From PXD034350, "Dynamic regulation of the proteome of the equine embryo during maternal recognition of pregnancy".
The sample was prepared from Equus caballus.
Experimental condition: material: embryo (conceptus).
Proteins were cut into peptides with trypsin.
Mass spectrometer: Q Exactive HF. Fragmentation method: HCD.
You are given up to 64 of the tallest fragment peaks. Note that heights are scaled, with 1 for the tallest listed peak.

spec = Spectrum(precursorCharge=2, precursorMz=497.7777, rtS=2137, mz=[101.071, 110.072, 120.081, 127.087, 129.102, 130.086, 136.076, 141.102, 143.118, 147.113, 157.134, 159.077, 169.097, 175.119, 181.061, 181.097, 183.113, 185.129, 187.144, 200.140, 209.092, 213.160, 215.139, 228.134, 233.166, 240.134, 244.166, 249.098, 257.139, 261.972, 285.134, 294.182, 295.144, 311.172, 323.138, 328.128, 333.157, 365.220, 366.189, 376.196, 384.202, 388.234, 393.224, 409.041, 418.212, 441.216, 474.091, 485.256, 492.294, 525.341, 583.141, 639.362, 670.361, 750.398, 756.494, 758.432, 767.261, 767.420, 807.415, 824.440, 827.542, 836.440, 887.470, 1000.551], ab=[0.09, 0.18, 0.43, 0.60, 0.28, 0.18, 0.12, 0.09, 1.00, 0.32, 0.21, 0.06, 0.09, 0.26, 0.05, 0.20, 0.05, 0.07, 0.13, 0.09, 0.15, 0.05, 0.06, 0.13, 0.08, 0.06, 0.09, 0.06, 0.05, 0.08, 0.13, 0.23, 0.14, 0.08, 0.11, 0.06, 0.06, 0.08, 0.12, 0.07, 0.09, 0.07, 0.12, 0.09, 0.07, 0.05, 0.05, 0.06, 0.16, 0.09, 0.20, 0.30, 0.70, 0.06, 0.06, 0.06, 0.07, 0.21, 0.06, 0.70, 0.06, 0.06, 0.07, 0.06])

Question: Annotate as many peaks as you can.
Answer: 101.071 immonium Q, 120.081 immonium F, 143.118 a1, 175.119 y1, 200.140 a2, 228.134 b2, 333.157 internal-GQF, 376.196 y3-NH3, 393.224 y3, 485.256 b4-H2O, 492.294 y4, 639.362 y5, 750.398 y6-NH3, 767.420 y6, 807.415 y7-NH3, 824.440 y7

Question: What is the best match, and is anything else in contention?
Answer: [+57.0215]-IGQFVFAR
Certainty: 85%
Other candidates: something unlisted, 15%